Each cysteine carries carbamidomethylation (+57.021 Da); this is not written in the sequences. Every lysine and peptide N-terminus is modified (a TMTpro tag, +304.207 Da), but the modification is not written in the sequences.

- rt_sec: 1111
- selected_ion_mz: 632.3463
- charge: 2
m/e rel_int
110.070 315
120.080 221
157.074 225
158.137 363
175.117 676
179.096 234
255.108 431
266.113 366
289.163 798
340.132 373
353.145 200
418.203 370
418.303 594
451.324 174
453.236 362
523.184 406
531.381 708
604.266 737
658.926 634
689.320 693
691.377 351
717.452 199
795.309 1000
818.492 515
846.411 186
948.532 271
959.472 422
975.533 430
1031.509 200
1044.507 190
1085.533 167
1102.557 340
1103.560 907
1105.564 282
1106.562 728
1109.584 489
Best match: LLEGEENR
Est. probability: 99%
Precursor mass error: -0.8 ppm | Explained intensity: 30% | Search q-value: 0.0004 | Protein match: Glial fibrillary acidic protein (GFAP, P14136) | Residues: 369-376 | Protein's organism: Homo sapiens | Precursor neutral mass: 1262.678 Da | Residues whose order the peaks leave open: none
Explained peaks:
- 175.117: y1
- 289.163: y2
- 418.203: y3
- 418.303: b1
- 531.381: b2
- 604.266: y5
- 717.452: b4
- 846.411: y7
- 975.533: b6

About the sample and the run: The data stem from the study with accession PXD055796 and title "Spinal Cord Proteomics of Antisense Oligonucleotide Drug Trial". Material from Homo sapiens was analysed. The sample: run type: fraction series; material: spinal cord tissue; extract: high-pH reversed-phase peptide fraction; fraction: 49. Cleaved with trypsin. Spectra from Orbitrap Astral, fragmentation method HCD.